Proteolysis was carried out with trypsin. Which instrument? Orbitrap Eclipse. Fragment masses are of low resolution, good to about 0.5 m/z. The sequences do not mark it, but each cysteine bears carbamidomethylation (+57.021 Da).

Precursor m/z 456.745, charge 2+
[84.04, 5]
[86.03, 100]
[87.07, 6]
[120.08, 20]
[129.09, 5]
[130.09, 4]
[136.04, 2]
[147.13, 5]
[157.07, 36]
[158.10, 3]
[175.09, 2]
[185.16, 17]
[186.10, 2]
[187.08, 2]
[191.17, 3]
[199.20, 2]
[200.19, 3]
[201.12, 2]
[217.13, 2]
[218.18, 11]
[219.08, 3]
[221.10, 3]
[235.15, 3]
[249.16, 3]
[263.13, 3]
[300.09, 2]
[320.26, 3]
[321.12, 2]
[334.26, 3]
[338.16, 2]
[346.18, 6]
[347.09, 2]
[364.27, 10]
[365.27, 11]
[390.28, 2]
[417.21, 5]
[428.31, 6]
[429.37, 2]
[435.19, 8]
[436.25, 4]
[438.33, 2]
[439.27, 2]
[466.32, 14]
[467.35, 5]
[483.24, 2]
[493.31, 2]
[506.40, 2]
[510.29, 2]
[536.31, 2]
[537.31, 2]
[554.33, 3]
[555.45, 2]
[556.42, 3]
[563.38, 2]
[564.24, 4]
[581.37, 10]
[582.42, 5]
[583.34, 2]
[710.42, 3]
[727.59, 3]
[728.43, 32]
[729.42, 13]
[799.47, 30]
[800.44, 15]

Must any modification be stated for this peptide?
None to report.

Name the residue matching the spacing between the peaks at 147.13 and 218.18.
The separation is 71.05, consistent with alanine (A) at residue mass 71.04.

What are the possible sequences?
IAFDTFAK, probability 99%

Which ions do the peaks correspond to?
- F immonium, 120.08
- y1-18, 129.09
- y1, 147.13
- a2, 157.07
- b2, 185.16
- y2-18, 200.19
- y2, 218.18
- y3, 365.27
- y4, 466.32
- y4 isotope, 467.35
- y5-18, 563.38
- y5-17, 564.24
- y5, 581.37
- y6-18, 710.42
- y6, 728.43
- y6 isotope, 729.42
- y7, 799.47
- y7 isotope, 800.44

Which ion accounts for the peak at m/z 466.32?
m/z 466.32 = y4; the last 4 residues (TFAK), charge 1+.